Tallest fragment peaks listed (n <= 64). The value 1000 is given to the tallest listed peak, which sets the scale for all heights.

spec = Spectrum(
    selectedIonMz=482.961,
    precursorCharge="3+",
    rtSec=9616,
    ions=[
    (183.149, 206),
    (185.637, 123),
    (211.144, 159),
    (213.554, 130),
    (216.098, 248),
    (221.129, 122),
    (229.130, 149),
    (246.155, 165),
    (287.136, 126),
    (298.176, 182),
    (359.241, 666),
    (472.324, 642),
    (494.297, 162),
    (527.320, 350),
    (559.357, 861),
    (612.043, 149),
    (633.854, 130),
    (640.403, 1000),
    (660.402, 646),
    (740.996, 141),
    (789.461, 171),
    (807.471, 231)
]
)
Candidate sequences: {"KPLSTIFTSIIAR": "firm"}
Calculated mass: 1445.8606 Da
Matched intensity: 80%
Source protein: Glycosyl transferase (CT0219, Q8KFV2)
Residues: 75-87
Species: Chlorobaculum tepidum
Observed mass: 1445.861 Da
Matched peaks:
640.403: b6
559.357: y5
359.241: y3
660.402: y6
472.324: y4
527.320: b5
807.471: y7
183.149: int. PL-CO
298.176: int. PLS
789.461: y7-H2O
246.155: y2
211.144: int. PL
229.130: y2-NH3

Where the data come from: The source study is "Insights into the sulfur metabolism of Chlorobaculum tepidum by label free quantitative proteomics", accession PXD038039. Material from Chlorobaculum tepidum TLS was analysed. Recorded for this sample: material: whole cell lysate; time: 40 hours post incubation. Proteolysis: trypsin. Ions fragmented via HCD.